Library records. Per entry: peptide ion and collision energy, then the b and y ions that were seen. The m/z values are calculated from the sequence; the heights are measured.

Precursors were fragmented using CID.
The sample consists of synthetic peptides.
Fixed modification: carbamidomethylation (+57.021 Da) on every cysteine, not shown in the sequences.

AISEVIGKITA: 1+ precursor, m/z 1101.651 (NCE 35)
401.203 20 b4
432.282 20 y4
489.303 60 y5
500.271 110 b5
602.387 40 y6
613.356 120 b6
670.377 60 b7
701.456 20 y7
798.472 170 b8
911.556 999 b9
917.530 20 y9
1012.604 270 b10

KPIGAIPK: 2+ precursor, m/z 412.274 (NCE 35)
147.113 100 y1
226.155 360 b2
244.166 619 y2
299.700 20 y6^2
339.239 140 b3
348.226 490 y7^2
357.250 50 y3
396.261 40 b4
428.287 10 y4
467.298 50 b5
485.308 140 y5
580.382 999 b6
598.392 170 y6
677.434 180 b7
695.445 929 y7

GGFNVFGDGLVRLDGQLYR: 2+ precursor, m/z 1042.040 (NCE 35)
475.230 10 b5
560.317 10 y9^2
622.298 20 b6
636.346 659 y5
645.370 999 y11^2
679.320 10 b7
702.883 30 y12^2
731.394 20 y13^2
751.373 60 y6
794.347 70 b8
804.928 20 y14^2
854.462 30 y15^2
864.457 70 y7
873.452 20 b17^2
911.484 20 y16^2
954.984 20 b18^2
964.452 30 b10
985.018 30 y17^2
1013.529 40 y18^2
1020.559 170 y8
1219.622 40 b12
1289.732 170 y11
1332.706 20 b13
1447.733 569 b14
1632.813 10 b16
1745.897 10 b17
1908.960 40 b18

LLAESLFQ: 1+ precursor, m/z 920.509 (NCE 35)
294.145 60 y2
298.213 10 b3
407.229 30 y3
427.255 80 b4
494.261 110 y4
514.287 200 b5
623.304 90 y5
627.371 999 b6
694.341 210 y6
774.440 879 b7
807.425 20 y7

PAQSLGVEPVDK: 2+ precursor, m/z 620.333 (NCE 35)
262.140 70 y2
297.156 230 b3
361.208 10 y3
384.188 60 b4
428.742 20 y8^2
458.261 340 y4
472.258 20 y9^2
497.272 180 b5
536.288 90 y10^2
554.293 60 b6
571.806 50 y11^2
587.304 250 y5
653.362 90 b7
686.372 130 y6
743.393 999 y7
782.404 140 b8
856.477 190 y8
879.457 60 b9
943.509 320 y9
978.525 120 b10
1071.568 130 y10
1093.552 110 b11
1142.605 60 y11

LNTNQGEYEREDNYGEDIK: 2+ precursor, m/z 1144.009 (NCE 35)
329.182 10 b3
375.224 90 y3
504.266 40 y4
541.735 30 y9^2
561.288 130 y5
571.283 70 b5
619.786 30 y10^2
628.305 20 b6
724.351 80 y6
725.316 50 b12^2
757.348 40 b7
765.839 20 y12^2
782.337 30 b13^2
830.360 40 y13^2
838.394 789 y7
863.869 40 b14^2
892.380 70 b15^2
920.411 30 b8
953.421 130 y8
956.901 20 b16^2
979.922 120 y16^2
1014.414 509 b17^2
1030.446 80 y17^2
1070.956 120 b18^2
1082.464 120 y9
1087.467 90 y18^2
1205.555 110 b10
1238.565 200 y10
1334.597 150 b11
1367.607 50 y11
1449.624 999 b12
1530.671 240 y12
1563.667 170 b13
1659.713 20 y13
1716.735 140 y14
1726.730 150 b14
1783.752 90 b15
1912.794 150 b16

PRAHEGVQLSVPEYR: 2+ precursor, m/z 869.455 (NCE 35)
254.161 30 b2
325.198 20 b3
338.182 649 y2
438.228 20 b8^2
462.257 110 b4
467.225 10 y3
494.770 20 b9^2
538.286 20 b10^2
564.278 310 y4
574.309 60 y10^2
591.300 330 b5
638.830 20 y11^2
648.321 30 b6
663.346 80 y5
700.868 20 b13^2
707.360 60 y12^2
742.878 10 y13^2
747.390 70 b7
750.378 130 y6
782.399 40 b14^2
820.929 50 y14^2
863.462 50 y7
875.448 30 b8
988.532 70 b9
991.521 100 y8
1075.564 30 b10
1090.589 70 y9
1147.611 829 y10
1174.633 430 b11
1276.653 100 y11
1400.728 999 b13
1413.712 90 y12
1484.749 230 y13
1563.791 110 b14

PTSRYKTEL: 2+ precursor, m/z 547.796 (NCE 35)
199.108 44 b2
261.145 44 y2
286.140 22 b3
362.192 133 y3
367.203 67 b6^2
417.727 155 b7^2
442.241 67 b4
482.248 999 b8^2
490.287 222 y4
499.269 244 y8^2
733.399 621 b6
834.447 67 b7
896.484 89 y7
963.489 44 b8
997.531 89 y8